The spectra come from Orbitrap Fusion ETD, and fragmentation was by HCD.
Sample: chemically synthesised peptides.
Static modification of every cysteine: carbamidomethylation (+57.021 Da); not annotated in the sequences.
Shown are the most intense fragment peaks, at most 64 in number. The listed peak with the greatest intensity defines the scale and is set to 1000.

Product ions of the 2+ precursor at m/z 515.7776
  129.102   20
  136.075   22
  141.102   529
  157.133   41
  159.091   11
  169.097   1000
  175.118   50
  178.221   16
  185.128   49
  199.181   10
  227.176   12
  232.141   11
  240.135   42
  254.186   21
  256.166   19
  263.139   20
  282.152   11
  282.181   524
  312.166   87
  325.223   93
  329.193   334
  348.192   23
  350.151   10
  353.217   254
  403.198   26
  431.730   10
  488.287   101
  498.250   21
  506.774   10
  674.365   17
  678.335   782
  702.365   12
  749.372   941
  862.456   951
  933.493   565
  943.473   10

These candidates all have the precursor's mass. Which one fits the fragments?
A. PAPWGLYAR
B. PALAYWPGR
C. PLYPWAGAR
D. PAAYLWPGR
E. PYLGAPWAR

B - PALAYWPGR. Ion matches (b and y): 5 for A, 12 for B, 2 for C, 10 for D and 2 for E.

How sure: 99%
Peaks accounted for: 175.118 is y1; 232.141 is y2; 329.193 is y3; 678.335 is y5; 749.372 is y6; 862.456 is y7; 431.730 is y7(2+); 933.493 is y8; 169.097 is b2; 282.181 is b3; 353.217 is b4; 702.365 is b6; 312.166 is y3-NH3; 498.250 is y4-NH3; 141.102 is a2; 254.186 is a3; 325.223 is a4; 674.365 is a6; 506.774 is parent-H2O(2+); 157.133 is internal AL-CO; 185.128 is internal AL; 256.166 is internal ALA; 348.192 is internal LAY; 350.151 is internal YW; 136.075 is imm Y; 159.091 is imm W